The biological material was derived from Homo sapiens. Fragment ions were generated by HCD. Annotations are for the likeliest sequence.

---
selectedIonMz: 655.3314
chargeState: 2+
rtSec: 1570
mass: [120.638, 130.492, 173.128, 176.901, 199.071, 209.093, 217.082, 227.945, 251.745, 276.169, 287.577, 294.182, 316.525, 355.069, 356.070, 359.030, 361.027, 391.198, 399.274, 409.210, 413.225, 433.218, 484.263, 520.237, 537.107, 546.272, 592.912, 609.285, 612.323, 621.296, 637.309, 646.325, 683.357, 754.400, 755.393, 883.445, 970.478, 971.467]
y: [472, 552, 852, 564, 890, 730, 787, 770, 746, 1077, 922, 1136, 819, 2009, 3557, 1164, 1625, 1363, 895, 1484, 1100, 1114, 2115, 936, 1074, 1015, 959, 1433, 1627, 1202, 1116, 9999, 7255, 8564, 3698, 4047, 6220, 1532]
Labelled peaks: 199.071 = internal-SE-H2O; 209.093 = b2-H2O; 217.082 = internal-SE; 276.169 = y2; 409.210 = b4-H2O; 413.225 = y3; 433.218 = y8-H2O^2+; 484.263 = y4; 609.285 = b6-H2O; 612.323 = y5; 646.325 = p-H2O^2+; 683.357 = y6; 754.400 = y7; 883.445 = y8; 970.478 = y9
Proposed peptide: EPLSEAAQAHTR, 99%
Monoisotopic mass: 1308.6422 Da
Protein: E3 ubiquitin-protein ligase BRE1B (RNF40, O75150)
Residues: 220-231
Observed mass: 1308.648 Da
Order taken from the database: E1-L3, T11-R12